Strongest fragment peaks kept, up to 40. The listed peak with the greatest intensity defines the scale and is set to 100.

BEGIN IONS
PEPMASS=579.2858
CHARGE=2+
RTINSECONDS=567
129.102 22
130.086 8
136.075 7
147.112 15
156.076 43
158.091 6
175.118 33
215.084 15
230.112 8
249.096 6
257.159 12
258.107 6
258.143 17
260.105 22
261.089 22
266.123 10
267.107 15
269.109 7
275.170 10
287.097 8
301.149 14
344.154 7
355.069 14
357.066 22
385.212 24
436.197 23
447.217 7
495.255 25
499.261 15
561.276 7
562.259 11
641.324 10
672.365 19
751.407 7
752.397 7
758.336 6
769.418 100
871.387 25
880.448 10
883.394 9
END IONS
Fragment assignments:
147.112  y1
275.170  y2
447.217  y4
672.365  y6
769.418  y7
385.212  y7^2
260.105  b3
883.394  b9
129.102  y1-18
130.086  y1-17
257.159  y2-18
258.143  y2-17
752.397  y7-17
880.448  y8-18
301.149  internal KGN[+0.9840]
495.255  internal PPKGN[+0.9840]
Candidate sequences:
1. GAMEPPKGN[+0.9840]QK [0.98]
Precursor error: +2.1 ppm | Matched intensity: 49% | Backbone bonds with an ion: 6 of 10 | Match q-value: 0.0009 | Observed mass: 1156.557 Da

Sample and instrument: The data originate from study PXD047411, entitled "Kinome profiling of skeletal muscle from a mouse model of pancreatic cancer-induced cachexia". Organism: Mus musculus. Recorded for this sample: strain: C57BL/6J; material: quadriceps muscle; extract: multiplexed kinase inhibitor bead enrichment. The digest was prepared with trypsin. Recorded with HCD fragmentation (instrument: Q Exactive HF).